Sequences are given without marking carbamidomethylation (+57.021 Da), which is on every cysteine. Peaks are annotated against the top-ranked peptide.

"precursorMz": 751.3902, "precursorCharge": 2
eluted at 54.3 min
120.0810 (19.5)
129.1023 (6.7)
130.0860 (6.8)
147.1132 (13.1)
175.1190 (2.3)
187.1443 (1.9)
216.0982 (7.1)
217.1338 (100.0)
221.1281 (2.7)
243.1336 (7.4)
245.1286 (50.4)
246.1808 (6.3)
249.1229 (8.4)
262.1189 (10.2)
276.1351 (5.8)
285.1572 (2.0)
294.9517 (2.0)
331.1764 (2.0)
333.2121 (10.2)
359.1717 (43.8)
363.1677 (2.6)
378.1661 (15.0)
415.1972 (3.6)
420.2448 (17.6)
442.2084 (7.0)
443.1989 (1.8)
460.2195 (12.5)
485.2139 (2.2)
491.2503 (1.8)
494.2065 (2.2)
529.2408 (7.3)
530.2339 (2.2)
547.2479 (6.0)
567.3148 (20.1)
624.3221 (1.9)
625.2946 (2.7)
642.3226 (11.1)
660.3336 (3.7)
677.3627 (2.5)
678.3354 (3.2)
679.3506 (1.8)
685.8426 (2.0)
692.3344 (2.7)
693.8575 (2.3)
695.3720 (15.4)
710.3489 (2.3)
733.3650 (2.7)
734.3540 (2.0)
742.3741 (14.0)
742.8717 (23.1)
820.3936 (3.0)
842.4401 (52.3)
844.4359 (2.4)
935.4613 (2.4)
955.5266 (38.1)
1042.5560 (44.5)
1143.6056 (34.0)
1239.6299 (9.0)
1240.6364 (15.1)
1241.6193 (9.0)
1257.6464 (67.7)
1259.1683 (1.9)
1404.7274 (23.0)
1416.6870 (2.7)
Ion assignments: {"y1 +K": 147.11, "y2 +V": 246.18, "y3 +S": 333.21, "y4 +S": 420.24, "y5 +F": 567.31, "y6 +Q": 695.37, "y7 +F": 842.44, "y8 +L": 955.53, "y9 +S": 1042.56, "y10 +T": 1143.61, "y11 +N": 1257.65, "y12 +F": 1404.73, "b2 +PF": 245.13, "b3 +N": 359.17, "b4 +T": 460.22, "b5 +S": 547.25, "b6 +L": 660.33, "b8 +FQ": 935.46, "y1-H2O": 129.10, "y1-NH3": 130.09, "y6-H2O": 677.36, "y11-H2O": 1239.63, "y12-H2O^2": 693.86, "b4-H2O": 442.21, "b5-H2O": 529.24, "b6-H2O": 642.32, "a2": 217.13, "a3": 331.18, "p-NH3^2": 742.87, "int. NT": 216.10, "int. FN": 262.12, "int. FQ": 276.14, "int. FNT": 363.17, "imm(F)": 120.08}
Sequences that fit:
  PFNTSLFQFSSVK (99%)
Elemental formula: C71H104N16O20; Theoretical neutral mass: 1500.7613 Da; Precursor error: +3.0 ppm; Intensity explained: 85%

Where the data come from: Source species: Homo sapiens. Note that fragmentation was by HCD.